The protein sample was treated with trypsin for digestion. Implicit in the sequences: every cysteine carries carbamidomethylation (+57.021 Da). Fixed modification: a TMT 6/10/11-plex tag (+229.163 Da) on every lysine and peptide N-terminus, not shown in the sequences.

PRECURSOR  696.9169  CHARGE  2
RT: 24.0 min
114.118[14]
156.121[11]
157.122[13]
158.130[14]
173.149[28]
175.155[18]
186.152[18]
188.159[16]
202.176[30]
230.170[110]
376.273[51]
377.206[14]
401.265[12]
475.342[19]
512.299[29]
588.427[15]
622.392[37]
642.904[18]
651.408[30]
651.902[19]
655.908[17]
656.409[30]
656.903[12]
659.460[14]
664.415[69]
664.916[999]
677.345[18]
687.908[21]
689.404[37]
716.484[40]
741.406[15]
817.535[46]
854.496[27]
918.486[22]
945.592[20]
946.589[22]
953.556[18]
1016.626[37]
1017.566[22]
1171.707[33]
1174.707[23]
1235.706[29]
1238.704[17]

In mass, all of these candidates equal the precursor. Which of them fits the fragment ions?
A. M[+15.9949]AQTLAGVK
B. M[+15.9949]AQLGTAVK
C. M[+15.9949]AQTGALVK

Answer: C, M[+15.9949]AQTGALVK. Ion matches (b and y): 10 for A, 8 for B and 12 for C.

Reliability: 99%
Interpreted peaks:
376.27 → y1
475.34 → y2
588.43 → y3
659.46 → y4
716.48 → y5
817.54 → y6
945.59 → y7
1016.63 → y8
377.21 → b1
677.35 → b4
918.49 → b7
1017.57 → b8
512.30 → b3-CH4SO
741.41 → b6-CH4SO
953.56 → b8-CH4SO
664.92 → parent-CH4SO(2+)
687.91 → parent-H2O(2+)
230.17 → whole tag
946.59 → y7 isotope